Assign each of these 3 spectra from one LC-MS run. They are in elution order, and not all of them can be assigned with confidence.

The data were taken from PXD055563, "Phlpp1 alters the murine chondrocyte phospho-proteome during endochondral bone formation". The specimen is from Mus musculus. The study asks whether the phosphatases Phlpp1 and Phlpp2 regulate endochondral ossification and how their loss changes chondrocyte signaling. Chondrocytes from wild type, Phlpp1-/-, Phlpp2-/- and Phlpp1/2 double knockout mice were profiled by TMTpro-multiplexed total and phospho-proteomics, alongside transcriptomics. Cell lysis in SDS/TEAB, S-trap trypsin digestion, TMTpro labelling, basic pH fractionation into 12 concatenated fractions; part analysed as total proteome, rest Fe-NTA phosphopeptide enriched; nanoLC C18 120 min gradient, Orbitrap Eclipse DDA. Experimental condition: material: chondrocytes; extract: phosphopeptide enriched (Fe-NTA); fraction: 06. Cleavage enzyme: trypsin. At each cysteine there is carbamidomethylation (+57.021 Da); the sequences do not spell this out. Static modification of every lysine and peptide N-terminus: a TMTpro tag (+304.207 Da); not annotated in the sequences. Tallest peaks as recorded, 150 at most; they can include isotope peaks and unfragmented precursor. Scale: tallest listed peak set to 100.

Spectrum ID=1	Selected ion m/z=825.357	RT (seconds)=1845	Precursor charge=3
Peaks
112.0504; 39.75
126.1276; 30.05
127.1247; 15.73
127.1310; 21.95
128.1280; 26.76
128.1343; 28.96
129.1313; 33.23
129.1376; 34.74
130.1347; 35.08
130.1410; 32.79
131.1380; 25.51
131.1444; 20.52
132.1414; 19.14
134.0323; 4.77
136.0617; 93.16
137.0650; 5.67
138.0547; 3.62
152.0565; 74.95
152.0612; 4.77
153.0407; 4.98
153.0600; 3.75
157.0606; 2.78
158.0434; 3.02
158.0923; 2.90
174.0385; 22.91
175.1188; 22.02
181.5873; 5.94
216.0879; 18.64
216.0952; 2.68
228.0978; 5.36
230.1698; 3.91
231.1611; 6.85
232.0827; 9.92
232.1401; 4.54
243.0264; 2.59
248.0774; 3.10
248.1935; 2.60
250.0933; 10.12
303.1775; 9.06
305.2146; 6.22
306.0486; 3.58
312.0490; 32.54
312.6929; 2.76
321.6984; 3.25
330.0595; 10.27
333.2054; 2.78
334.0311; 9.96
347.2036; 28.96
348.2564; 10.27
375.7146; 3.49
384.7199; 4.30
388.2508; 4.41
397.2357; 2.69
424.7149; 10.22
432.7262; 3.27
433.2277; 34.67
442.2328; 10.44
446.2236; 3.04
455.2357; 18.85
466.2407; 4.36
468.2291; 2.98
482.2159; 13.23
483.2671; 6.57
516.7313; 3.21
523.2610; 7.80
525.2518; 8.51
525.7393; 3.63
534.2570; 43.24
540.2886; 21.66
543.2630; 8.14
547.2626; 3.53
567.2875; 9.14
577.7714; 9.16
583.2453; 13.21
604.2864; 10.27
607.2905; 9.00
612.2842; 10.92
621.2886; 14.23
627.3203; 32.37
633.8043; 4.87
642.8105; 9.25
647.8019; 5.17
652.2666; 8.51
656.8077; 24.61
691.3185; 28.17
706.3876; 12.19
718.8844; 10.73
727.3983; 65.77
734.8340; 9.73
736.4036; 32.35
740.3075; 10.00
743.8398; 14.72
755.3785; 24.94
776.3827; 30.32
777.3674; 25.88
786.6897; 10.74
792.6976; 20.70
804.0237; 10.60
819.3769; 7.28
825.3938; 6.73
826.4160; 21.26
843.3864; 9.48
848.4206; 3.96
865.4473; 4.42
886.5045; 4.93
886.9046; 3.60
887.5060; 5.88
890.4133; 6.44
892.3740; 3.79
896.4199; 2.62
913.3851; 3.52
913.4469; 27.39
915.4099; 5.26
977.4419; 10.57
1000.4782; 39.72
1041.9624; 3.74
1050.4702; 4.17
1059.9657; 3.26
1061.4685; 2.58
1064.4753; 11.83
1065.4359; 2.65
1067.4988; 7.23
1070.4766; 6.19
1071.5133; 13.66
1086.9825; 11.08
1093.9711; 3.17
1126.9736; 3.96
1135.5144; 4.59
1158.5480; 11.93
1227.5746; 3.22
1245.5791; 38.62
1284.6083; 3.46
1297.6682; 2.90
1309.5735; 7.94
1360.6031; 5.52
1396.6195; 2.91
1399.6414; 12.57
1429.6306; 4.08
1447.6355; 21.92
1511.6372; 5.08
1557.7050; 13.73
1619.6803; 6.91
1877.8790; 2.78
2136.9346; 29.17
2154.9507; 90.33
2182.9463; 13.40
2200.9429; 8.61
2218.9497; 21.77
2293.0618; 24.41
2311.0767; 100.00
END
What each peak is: 534.2570 = b7-H3PO4^2; 1000.4782 = y11-CH4SO; 1245.5791 = y14-CH4SO; 130.1347 = reporter; 129.1376 = reporter; 433.2277 = b5-H3PO4^2; 129.1313 = reporter; 130.1410 = reporter; 627.3203 = y7-CH4SO; 126.1276 = reporter; 128.1343 = reporter; 347.2036 = b3-H3PO4^2; 691.3185 = y7; 913.4469 = y10-CH4SO; 128.1280 = reporter; 131.1380 = reporter; 755.3785 = y8-CH4SO; 656.8077 = b10-H3PO4^2; 175.1188 = y1; 127.1310 = reporter; 1447.6355 = y16-CH4SO; 540.2886 = y6-CH4SO; 826.4160 = y9-CH4SO; 792.6976 = precursor-H3PO4^3; 131.1444 = reporter; 132.1414 = reporter; 127.1247 = reporter; 743.8398 = b12-H3PO4^2; 621.2886 = b9-H3PO4^2; 1557.7050 = b13-H3PO4; 1071.5133 = y12-CH4SO; 482.2159 = b5^2; 583.2453 = b7^2; 1399.6414 = b11-H3PO4; 1158.5480 = y13-CH4SO; 1064.4753 = y11; 804.0237 = precursor-CH4SO^3; 977.4419 = y10; 604.2864 = y6; 740.3075 = b11-H2O^2; 843.3864 = b14-H3PO4^2; 577.7714 = b8-H3PO4^2; 303.1775 = y3; 1309.5735 = y14; 819.3769 = y8; 1067.4988 = b7-H3PO4; 1619.6803 = y18-CH4SO; 231.1611 = b1^2; 483.2671 = y5-CH4SO; 890.4133 = y9; 305.2146 = tag ion; 1360.6031 = y15-CH4SO; 915.4099 = b16-H3PO4^2; 1511.6372 = y16; 1135.5144 = y12; 865.4473 = b5-H3PO4; 892.3740 = b14^2; 886.9046 = b15-H3PO4^2; 547.2626 = y5; 375.7146 = b4-H3PO4^2; 516.7313 = b6-H2O^2; 158.0923 = y1-NH3; 312.6929 = b2^2
Best match: RYS(ph)GDSDSSASSAQSGPM(ox)GAR
Confidence: 99%
Molecular formula: C88[13C]7H154N29[15N]2O42PS

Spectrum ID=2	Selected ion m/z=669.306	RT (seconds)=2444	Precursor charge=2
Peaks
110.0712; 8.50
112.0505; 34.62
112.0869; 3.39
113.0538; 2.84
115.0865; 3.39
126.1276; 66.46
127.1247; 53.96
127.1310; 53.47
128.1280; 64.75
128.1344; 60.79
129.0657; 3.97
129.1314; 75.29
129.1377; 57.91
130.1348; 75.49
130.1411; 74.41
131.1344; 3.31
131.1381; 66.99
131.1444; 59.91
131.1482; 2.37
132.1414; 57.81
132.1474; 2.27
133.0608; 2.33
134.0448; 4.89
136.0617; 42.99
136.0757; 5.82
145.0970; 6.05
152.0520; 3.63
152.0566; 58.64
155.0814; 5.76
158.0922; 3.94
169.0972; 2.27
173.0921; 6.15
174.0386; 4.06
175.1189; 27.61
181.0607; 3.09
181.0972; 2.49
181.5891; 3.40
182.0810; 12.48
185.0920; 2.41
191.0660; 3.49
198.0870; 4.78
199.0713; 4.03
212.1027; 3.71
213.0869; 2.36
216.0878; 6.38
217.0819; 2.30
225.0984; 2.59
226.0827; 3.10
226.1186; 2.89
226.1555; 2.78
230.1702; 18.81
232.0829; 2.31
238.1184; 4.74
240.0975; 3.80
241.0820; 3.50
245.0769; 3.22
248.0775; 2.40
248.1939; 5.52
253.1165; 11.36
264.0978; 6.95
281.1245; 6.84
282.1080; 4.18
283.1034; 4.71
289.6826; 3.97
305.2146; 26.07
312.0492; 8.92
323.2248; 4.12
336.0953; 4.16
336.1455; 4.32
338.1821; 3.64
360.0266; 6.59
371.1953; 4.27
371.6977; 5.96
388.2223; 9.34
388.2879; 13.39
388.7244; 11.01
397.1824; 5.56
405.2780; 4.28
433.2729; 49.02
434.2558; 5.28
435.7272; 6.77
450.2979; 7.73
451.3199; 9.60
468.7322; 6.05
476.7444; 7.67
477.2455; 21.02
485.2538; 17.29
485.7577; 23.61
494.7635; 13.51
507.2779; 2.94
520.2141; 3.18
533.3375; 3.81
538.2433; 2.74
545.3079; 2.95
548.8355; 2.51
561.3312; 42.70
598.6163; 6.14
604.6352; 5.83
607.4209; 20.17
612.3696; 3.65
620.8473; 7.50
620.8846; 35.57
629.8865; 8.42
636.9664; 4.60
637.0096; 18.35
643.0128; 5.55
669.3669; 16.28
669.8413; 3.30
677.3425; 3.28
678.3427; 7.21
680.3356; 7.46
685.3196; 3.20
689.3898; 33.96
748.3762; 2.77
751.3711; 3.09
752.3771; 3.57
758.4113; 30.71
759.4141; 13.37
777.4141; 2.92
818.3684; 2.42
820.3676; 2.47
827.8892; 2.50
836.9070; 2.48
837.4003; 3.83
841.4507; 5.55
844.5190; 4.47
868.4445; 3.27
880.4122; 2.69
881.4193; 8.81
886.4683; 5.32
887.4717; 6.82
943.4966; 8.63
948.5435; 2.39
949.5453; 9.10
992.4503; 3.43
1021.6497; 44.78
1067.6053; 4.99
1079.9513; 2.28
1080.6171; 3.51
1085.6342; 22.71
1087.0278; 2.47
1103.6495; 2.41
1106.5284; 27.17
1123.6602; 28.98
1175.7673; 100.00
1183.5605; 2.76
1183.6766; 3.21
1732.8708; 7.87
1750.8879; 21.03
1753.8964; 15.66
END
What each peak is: 130.1348 = reporter; 129.1314 = reporter; 130.1411 = reporter; 131.1381 = reporter; 126.1276 = reporter; 128.1280 = reporter; 128.1344 = reporter; 131.1444 = reporter; 129.1377 = reporter; 132.1414 = reporter; 127.1247 = reporter; 127.1310 = reporter; 433.2729 = b1; 561.3312 = b2; 689.3898 = b3; 758.4113 = b4-H3PO4; 305.2146 = tag ion; 759.4141 = b4-H3PO4 isotope; 182.0810 = y1; 253.1165 = y2; 136.0757 = Imm-Y; 886.4683 = b5-H3PO4; 405.2780 = a1; 533.3375 = a2; 131.1344 = reporter; 131.1482 = reporter; 132.1474 = reporter
Best match: QQQS(ph)QTAY
Confidence: 55%
Close rivals: QQQSQT(ph)AY 40%
The doubt is over which residue is modified.

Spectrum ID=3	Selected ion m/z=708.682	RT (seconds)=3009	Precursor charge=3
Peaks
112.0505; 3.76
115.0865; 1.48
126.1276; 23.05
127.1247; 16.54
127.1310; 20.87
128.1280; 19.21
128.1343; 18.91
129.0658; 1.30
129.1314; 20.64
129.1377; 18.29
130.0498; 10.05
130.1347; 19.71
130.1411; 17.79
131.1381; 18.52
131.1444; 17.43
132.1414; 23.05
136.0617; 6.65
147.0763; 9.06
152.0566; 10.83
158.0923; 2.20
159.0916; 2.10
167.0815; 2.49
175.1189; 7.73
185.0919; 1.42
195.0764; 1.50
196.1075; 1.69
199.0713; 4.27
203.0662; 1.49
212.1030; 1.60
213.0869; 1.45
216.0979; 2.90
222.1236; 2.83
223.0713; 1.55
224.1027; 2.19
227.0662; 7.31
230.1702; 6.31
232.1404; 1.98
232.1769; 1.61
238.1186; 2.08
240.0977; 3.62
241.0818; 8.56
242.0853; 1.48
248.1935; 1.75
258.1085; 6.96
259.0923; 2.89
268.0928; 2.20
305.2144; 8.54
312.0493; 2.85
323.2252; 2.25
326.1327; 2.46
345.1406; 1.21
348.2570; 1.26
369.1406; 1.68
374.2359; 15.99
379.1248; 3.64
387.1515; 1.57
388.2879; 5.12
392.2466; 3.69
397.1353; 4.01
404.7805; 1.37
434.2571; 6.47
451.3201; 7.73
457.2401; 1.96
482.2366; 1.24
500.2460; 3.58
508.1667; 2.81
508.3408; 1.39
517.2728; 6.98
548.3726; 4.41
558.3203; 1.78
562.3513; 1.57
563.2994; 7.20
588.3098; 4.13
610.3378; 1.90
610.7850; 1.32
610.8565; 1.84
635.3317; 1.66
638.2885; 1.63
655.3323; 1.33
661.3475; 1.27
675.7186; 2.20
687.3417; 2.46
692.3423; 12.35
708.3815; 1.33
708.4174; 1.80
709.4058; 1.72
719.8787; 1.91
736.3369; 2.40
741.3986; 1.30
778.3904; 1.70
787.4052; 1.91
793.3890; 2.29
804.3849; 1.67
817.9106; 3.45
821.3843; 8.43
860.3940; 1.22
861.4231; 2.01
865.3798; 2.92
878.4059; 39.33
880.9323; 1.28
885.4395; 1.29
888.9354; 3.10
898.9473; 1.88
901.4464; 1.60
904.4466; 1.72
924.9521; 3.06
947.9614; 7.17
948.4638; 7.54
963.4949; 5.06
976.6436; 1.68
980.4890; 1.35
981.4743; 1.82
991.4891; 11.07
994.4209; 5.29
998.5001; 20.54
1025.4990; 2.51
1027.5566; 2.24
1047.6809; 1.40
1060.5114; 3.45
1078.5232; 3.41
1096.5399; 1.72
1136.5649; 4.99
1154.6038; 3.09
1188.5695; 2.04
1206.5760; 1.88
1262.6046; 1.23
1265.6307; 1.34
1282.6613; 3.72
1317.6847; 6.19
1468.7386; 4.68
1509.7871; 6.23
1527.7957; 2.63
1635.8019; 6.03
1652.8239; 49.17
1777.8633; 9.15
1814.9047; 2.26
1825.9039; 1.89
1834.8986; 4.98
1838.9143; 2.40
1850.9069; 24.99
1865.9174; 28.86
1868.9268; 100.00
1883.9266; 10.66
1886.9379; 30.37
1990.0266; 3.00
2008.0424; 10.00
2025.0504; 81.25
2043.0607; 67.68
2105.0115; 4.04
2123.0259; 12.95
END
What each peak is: 1652.8239 = y15; 126.1276 = reporter; 132.1414 = reporter; 127.1310 = reporter; 129.1314 = reporter; 998.5001 = y10; 130.1347 = reporter; 128.1280 = reporter; 128.1343 = reporter; 131.1381 = reporter; 129.1377 = reporter; 130.1411 = reporter; 131.1444 = reporter; 127.1247 = reporter; 305.2144 = tag ion; 175.1189 = y1; 517.2728 = y5; 1509.7871 = b11-H3PO4; 1635.8019 = y15-NH3; 1468.7386 = y13; 588.3098 = y6; 1282.6613 = y12; 500.2460 = y5-NH3; 817.9106 = y15-H2O^2; 1154.6038 = y11; 158.0923 = y1-NH3; 159.0916 = Imm-W; 232.1404 = y2; 787.4052 = y8; 719.8787 = b10-H3PO4^2; 981.4743 = y10-NH3; 558.3203 = b3-H3PO4; 778.3904 = y14^2; 804.3849 = b11^2; 638.2885 = b3-H2O; 901.4464 = y9; 980.4890 = y10-H2O; 1265.6307 = y12-NH3
Best match: S(ph)PSWQRPNQAAPSTGR
Confidence: 90%
Close rivals: SPS(ph)WQRPNQAAPSTGR 10%
The doubt is over which residue is modified.
Molecular formula: C81[13C]7H140N27[15N]2O30P